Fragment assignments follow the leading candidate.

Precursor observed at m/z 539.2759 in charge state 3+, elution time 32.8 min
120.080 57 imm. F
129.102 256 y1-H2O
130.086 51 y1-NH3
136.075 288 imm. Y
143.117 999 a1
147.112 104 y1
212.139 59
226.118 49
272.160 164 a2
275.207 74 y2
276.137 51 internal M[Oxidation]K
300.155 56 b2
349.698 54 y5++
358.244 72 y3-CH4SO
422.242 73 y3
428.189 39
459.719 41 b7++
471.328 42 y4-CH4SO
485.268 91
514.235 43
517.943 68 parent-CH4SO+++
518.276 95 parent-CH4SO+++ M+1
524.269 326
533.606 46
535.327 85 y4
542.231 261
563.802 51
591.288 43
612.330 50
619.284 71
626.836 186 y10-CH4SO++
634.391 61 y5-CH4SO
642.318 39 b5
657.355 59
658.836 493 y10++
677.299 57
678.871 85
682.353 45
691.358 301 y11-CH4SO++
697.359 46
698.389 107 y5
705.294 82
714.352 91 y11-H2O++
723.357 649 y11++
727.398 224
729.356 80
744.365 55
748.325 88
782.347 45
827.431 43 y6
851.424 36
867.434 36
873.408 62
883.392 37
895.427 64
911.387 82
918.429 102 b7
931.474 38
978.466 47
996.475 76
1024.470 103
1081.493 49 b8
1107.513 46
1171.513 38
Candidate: [Carbamidomethyl]-LEGREFEYLM[Oxidation]KK [moderate]

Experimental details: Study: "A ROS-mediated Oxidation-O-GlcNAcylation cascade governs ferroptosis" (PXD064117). The sample was sourced from Homo sapiens. FOXK2 immunoprecipitates digested by S-Trap with trypsin/LysC; OGT gel bands in-gel trypsin digested, C8 ZipTip cleanup. nanoAcquity UPLC C18 nanoLC on Orbitrap Fusion Lumos; HCD-product-dependent EThcD for FOXK2, HCD for OGT. The sample: material: immunoprecipitated FOXK2 protein; extract: FOXK2 immunoprecipitation, S-Trap digest. Protein digestion was performed with trypsin. The mass spectrometer used was Orbitrap Fusion Lumos, with HCD as the fragmentation method.